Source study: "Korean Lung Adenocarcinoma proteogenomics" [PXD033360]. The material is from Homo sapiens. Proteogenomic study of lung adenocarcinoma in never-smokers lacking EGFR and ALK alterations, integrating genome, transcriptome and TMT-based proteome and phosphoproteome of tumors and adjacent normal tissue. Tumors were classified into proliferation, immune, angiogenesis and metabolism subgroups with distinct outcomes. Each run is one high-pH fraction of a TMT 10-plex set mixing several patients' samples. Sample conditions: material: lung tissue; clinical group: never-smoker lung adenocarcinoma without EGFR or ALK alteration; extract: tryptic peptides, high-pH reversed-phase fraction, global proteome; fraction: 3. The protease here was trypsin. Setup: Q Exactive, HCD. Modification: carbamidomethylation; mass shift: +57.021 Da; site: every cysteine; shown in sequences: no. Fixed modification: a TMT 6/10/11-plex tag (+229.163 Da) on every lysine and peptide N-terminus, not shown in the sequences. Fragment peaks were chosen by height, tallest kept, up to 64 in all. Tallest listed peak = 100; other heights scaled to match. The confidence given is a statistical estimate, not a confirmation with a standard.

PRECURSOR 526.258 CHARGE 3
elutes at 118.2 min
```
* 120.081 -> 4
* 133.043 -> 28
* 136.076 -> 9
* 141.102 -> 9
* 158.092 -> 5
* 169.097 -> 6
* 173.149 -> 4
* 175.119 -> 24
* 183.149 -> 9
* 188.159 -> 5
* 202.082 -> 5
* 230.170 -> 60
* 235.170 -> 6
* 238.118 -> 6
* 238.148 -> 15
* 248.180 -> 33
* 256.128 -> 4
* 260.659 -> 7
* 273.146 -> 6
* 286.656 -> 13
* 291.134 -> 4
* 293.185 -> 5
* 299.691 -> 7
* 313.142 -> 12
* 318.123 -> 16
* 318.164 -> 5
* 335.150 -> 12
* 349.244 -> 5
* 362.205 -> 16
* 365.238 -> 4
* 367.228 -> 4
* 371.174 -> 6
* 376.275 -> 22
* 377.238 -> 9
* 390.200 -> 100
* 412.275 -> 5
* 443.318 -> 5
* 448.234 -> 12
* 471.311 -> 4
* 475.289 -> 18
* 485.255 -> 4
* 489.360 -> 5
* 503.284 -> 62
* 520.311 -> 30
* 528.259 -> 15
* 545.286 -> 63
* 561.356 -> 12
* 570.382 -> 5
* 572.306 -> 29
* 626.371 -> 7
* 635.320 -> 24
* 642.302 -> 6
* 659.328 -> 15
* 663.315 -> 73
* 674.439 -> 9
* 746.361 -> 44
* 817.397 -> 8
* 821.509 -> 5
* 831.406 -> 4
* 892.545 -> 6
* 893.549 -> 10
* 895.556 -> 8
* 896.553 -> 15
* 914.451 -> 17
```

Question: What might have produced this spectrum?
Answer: CLCPASNPLCR (confidence 99%)

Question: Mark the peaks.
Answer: y1 = 175.12; y2 = 335.15; y3 = 448.23; y4 = 545.29; y4^2 = 273.15; y5 = 659.33; y6 = 746.36; y7 = 817.40; y8 = 914.45; b1 = 390.20; b2 = 503.28; b3 = 663.32; b5 = 831.41; y1-NH3 = 158.09; y2-NH3 = 318.12; y4-NH3 = 528.26; y5-NH3 = 642.30; a1 = 362.21; a2 = 475.29; a3 = 635.32; internal PA-CO = 141.10; internal PA = 169.10; internal SN = 202.08; internal PAS-H2O = 238.12; internal PAS = 256.13; internal LCP = 371.17; imm. C(cam) = 133.04; cleaved tag = 230.17